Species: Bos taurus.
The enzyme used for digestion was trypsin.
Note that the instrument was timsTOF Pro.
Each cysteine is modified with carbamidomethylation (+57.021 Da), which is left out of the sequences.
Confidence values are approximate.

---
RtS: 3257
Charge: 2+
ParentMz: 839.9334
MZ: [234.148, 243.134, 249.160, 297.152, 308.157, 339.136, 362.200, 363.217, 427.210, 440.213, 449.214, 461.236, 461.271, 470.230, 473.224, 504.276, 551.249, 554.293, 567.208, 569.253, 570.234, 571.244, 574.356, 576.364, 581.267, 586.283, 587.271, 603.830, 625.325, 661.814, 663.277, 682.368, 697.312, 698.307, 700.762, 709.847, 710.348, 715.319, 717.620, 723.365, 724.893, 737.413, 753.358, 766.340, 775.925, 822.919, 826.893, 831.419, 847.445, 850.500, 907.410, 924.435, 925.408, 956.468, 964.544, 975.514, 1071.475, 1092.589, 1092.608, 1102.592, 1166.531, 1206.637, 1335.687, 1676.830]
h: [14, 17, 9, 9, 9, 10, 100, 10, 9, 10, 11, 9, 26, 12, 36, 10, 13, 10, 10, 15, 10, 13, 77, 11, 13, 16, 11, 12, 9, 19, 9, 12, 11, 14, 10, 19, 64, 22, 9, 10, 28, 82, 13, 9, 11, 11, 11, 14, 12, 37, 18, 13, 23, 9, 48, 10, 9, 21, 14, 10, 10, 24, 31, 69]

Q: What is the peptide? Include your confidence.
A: ETLENQNLYLVGASK
Confidence in the match: confident
Also possible: n/a

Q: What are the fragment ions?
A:
| m/z | ion |
|---|---|
| 234.148 | y2 |
| 362.200 | y4 |
| 461.271 | y5 |
| 574.356 | y6 |
| 737.413 | y7 |
| 850.500 | y8 |
| 964.544 | y9 |
| 1092.608 | y10 |
| 1206.637 | y11 |
| 603.830 | y11++ |
| 1335.687 | y12 |
| 724.893 | y13++ |
| 473.224 | b4 |
| 587.271 | b5 |
| 715.319 | b6 |
| 569.253 | b5-H2O |
| 570.234 | b5-NH3 |
| 697.312 | b6-H2O |
| 698.307 | b6-NH3 |
| 924.435 | b8-H2O |
| 925.408 | b8-NH3 |
| 831.419 | prec-NH3++ |
| 243.134 | int. LE |